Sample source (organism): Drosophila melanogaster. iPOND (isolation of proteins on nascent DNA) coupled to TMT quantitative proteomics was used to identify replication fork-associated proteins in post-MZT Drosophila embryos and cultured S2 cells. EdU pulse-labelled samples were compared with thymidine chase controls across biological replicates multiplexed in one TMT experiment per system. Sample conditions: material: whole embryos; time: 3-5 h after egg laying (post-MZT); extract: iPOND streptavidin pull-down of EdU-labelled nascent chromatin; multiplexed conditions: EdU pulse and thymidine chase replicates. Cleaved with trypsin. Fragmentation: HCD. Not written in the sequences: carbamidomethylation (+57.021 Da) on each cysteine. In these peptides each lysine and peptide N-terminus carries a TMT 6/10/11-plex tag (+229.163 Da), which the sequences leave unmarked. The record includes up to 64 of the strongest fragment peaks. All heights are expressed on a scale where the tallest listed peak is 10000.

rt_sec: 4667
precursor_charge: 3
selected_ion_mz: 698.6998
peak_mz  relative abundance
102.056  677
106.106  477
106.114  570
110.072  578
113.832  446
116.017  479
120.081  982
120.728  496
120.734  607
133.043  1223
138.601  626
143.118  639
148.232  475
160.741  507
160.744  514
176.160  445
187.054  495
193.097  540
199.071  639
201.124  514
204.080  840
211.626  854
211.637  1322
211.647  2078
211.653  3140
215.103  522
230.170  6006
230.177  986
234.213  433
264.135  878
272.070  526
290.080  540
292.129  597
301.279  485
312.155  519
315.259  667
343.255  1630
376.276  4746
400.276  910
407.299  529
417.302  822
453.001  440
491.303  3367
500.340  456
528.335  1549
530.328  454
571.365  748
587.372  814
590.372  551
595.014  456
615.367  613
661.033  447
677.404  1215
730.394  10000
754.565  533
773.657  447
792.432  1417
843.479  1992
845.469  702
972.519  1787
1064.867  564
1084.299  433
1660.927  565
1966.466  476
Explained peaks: 376.276 [y1], 491.303 [y2], 590.372 [y3], 677.404 [y4], 792.432 [y5], 343.255 [b1], 400.276 [b2], 528.335 [b3], 615.367 [b4], 730.394 [b5], 843.479 [b6], 972.519 [b7], 315.259 [a1], 500.340 [a3], 587.372 [a4], 215.103 [int(VD)], 272.070 [int(EC-H2O)], 290.080 [int(EC)], 102.056 [Imm-E], 133.043 [Imm-C(cam)], 230.170 [whole tag]
Match: IGQSDIECAVDSVDK
Confidence: 99%
Lower-ranked matches: none found
Molecular formula: C82[13C]8H150N20[15N]2O32S
Calculated monoisotopic mass: 2093.0716 Da
Bonds covered: 12 of 14
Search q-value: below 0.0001
Taxon: Drosophila melanogaster
Precursor neutral mass: 2093.078 Da
Order not fixed by the main ion series: C8-V10